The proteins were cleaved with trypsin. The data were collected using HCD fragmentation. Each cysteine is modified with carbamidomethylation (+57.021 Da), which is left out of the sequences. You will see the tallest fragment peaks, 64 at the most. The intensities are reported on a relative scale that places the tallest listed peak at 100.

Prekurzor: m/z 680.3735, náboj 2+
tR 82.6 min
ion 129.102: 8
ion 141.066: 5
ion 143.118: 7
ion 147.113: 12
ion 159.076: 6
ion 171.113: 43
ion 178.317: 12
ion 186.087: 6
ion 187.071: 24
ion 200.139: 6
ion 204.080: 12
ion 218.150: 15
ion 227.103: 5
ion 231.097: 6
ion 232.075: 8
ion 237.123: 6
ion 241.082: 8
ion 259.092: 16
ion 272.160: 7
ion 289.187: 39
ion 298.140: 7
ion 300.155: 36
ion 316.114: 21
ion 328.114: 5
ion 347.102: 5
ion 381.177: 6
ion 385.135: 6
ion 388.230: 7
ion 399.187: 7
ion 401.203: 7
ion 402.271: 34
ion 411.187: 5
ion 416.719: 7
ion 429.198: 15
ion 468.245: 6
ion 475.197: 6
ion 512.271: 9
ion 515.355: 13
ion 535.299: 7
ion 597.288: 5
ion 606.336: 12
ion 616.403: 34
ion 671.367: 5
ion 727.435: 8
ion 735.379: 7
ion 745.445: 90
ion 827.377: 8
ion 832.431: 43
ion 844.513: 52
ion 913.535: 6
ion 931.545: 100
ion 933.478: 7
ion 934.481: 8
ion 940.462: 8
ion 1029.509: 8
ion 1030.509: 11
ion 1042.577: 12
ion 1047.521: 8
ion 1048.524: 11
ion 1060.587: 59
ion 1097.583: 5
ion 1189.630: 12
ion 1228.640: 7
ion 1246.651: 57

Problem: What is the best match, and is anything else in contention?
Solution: LGEESVETIIAAK, 99%

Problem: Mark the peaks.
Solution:
- 931.55: y9
- 745.45: y7
- 1060.59: y10
- 1246.65: y12
- 844.51: y8
- 171.11: b2
- 289.19: y3
- 300.16: b3
- 616.40: y6
- 402.27: y4
- 187.07: internal GE
- 316.11: internal GEE
- 259.09: internal EE
- 218.15: y2
- 429.20: b4
- 515.36: y5
- 147.11: y1
- 1042.58: y10-H2O
- 1189.63: y11
- 129.10: y1-H2O
- 241.08: internal EE-H2O
- 727.44: y7-H2O
- 827.38: b8-H2O
- 940.46: b9-H2O
- 272.16: a3
- 1228.64: y12-H2O
- 143.12: a2
- 401.20: a4
- 231.10: internal ET
- 200.14: y2-H2O
- 159.08: internal GE-CO
- 913.54: y9-H2O
- 597.29: b6-H2O
- 671.37: parent-H2O++
- 411.19: b4-H2O
Probable second peptide in the scan: CADGVSTANLNTPEAFAAAR, 3+, precursor 679.32. Ions: b2 232.08, b3 347.10, y4 388.23, y5 535.30, y6 606.34, y7 735.38, y8 832.43, y9 933.48, y10 1047.52